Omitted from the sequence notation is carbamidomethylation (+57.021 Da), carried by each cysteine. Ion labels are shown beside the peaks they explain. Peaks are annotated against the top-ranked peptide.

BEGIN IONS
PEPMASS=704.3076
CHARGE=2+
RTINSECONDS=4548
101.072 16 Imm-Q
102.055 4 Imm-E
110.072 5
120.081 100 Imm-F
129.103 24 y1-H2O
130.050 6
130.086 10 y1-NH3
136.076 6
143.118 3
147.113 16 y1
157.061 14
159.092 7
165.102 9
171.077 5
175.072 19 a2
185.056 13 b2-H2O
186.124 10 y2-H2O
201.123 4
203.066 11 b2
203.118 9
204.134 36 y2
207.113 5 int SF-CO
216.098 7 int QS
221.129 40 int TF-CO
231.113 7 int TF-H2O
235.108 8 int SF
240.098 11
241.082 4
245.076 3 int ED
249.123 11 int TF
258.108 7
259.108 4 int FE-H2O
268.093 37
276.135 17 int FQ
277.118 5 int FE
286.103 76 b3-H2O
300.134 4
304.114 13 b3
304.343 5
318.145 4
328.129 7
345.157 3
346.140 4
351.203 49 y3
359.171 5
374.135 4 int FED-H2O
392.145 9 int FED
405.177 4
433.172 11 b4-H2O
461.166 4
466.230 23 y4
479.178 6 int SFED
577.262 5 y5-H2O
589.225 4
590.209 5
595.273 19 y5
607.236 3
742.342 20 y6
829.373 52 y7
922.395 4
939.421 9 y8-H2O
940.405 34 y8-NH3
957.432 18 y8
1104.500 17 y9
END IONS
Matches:
- DSTFQSFEDFGK (confidence 99%)
Mods: none; Chemical formula: C63H86N14O23; Monoisotopic mass: 1406.5990 Da; Mass error: +1.2 ppm; Explained intensity: 80%; Backbone bonds with an ion: 10 of 11; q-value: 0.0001; Stretches of unproven order: D1-S2

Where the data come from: Protease for the digest: trypsin. Instrument | Q Exactive.